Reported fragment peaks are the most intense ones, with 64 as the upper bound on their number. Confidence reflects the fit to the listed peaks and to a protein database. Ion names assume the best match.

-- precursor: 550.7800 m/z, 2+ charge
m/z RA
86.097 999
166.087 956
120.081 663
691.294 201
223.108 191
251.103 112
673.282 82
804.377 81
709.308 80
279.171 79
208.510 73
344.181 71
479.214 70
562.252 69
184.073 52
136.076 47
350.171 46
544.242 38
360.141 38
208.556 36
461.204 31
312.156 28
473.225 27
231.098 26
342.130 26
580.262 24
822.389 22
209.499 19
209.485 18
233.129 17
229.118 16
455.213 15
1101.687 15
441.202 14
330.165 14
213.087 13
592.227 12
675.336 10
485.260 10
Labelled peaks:
y1	166.087
y2	279.171
b2	251.103
b3	350.171
b4	479.214
b5	580.262
b6	709.308
b7	822.389
b4-H2O	461.204
b5-H2O	562.252
b6-H2O	691.294
b7-H2O	804.377
a2	223.108
internal-ET-H2O	213.087
internal-VE	229.118
internal-ET	231.098
internal-VET-H2O	312.156
internal-VET	330.165
internal-ETE-H2O	342.130
internal-TEL	344.181
internal-ETE	360.141
internal-ETEL	473.225
immonium L/I	86.097
immonium F	120.081
immonium Y	136.076
Candidate: SYVETELIF
Assignment confidence: near certain
Molecular formula: C52H77N9O17
Calculated mass: 1099.5437 Da
Mass error: +1.5 ppm
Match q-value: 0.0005
Organism: Homo sapiens
Residues whose order the peaks leave open: S1-Y2

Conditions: The biological source of the sample is Homo sapiens. Conditions of this sample: material: lung tumor tissue; clinical group: non-small cell lung carcinoma; extract: MHC class I immunoprecipitation (W6/32), eluted peptides. Digestion protocol: none (no protease). Tandem mass spectra were obtained on orbitrap.